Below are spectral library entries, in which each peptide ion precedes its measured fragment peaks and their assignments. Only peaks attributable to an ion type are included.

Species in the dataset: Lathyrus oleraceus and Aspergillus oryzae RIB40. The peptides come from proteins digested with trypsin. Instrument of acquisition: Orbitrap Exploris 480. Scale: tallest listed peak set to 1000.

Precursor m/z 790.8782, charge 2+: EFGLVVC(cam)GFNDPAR
<peaks>
1035.47 1000 (y9)
936.40 721 (y8)
1134.54 551 (y10)
343.21 468 (y3)
776.37 312 (y7)
334.14 269 (b3)
259.11 194 (b2-H2O)
447.22 185 (b4)
249.12 179 (a2)
429.21 167 (b4-H2O)
1304.64 165 (y12)
419.23 155 (a4)
120.08 113 (immonium F)
316.13 91 (b3-H2O)
546.29 80 (b5)
528.28 77 (b5-H2O)
270.18 72 (internal-GLV)
518.30 67 (a5)
277.12 62 (b2)
572.28 59 (y5)
175.12 58 (y1)
</peaks>
Reliability: 0.99